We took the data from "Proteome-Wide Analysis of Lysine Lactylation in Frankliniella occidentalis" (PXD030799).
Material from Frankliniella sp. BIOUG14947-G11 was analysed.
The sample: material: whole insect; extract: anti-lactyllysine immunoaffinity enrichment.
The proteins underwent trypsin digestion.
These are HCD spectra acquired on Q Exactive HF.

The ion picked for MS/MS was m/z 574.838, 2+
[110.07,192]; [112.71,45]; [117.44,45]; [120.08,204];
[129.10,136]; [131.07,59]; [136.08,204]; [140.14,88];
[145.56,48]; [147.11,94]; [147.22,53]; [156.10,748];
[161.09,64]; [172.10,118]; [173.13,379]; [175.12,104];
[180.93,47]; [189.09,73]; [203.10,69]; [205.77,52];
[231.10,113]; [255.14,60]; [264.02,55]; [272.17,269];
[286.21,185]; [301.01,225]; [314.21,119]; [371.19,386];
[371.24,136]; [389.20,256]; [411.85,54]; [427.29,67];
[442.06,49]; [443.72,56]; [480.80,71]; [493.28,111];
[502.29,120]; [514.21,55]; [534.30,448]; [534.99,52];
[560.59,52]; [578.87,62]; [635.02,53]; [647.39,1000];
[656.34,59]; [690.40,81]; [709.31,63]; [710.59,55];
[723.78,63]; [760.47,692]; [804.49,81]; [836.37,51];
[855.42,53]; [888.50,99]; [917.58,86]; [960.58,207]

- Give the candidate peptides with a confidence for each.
  STK(+72.02)ILYVPR - 0.90

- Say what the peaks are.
  136.08 imm(Y)
161.09 a2
175.12 y1
189.09 b2
255.14 y2-17
272.17 y2
286.21 int(K(+72.02)I-28)
314.21 int(K(+72.02)I)
371.19 b3-18
371.24 y3
389.20 b3
427.29 int(K(+72.02)IL)
480.80 y7^2
502.29 b4
534.30 y4
647.39 y5
760.47 y6
960.58 y7

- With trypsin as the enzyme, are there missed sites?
  No.